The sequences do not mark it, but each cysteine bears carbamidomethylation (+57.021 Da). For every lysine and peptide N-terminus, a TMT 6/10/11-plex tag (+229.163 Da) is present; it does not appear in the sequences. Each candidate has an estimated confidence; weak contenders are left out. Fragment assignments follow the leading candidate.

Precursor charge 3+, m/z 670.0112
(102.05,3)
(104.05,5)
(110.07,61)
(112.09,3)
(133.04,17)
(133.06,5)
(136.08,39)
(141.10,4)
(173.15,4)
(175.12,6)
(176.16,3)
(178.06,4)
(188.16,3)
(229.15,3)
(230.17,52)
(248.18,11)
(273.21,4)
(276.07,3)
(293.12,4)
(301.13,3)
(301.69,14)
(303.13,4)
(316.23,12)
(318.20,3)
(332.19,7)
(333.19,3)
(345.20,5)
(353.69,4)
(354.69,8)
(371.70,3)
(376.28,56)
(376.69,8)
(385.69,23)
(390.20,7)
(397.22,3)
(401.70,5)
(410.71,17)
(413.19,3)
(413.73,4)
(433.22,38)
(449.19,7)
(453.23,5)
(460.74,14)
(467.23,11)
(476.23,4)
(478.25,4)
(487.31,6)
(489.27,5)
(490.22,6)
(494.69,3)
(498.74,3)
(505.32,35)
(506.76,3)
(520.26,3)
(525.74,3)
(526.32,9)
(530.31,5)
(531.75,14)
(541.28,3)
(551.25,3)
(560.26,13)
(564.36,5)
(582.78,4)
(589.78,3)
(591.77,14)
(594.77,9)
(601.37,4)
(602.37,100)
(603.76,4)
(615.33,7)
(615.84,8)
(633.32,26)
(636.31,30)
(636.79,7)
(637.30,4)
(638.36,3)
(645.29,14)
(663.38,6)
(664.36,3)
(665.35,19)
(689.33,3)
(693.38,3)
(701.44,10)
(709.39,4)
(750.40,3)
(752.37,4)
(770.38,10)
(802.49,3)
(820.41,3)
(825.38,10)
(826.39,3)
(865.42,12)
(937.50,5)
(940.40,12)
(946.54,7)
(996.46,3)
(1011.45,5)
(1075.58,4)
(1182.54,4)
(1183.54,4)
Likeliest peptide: unidentified
Observed mass: 2007.012 Da

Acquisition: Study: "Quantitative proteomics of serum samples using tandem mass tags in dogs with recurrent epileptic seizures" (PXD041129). The sample under study is from Canis lupus. Conditions of this sample: material: serum. Protein digestion was performed with trypsin. Instrument of acquisition: Q Exactive.